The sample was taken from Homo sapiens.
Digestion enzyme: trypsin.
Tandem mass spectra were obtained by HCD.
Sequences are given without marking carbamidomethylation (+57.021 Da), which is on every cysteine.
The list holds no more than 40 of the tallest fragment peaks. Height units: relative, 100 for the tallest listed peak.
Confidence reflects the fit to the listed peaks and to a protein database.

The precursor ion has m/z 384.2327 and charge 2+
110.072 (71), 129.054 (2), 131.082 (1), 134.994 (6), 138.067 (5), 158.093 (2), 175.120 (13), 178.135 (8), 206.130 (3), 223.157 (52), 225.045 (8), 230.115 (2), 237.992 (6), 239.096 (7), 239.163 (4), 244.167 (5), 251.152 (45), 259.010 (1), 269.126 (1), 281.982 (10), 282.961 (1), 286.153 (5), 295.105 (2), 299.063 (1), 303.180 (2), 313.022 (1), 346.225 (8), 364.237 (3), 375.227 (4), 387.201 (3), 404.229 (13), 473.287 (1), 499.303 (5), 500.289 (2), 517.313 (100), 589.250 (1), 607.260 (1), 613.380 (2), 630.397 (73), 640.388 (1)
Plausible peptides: {"HLLTQR": 0.95}
Formula: C33H58N12O9
Calculated monoisotopic mass: 766.4450 Da
Explained intensity: 84%
Ions assigned:
110.072,immonium H
158.093,y1-NH3
175.120,y1
223.157,a2
230.115,internal TQ
251.152,b2
286.153,y2-NH3
303.180,y2
346.225,b3-H2O
364.237,b3
375.227,parent-H2O^2
387.201,y3-NH3
404.229,y3
499.303,y4-H2O
500.289,y4-NH3
517.313,y4
630.397,y5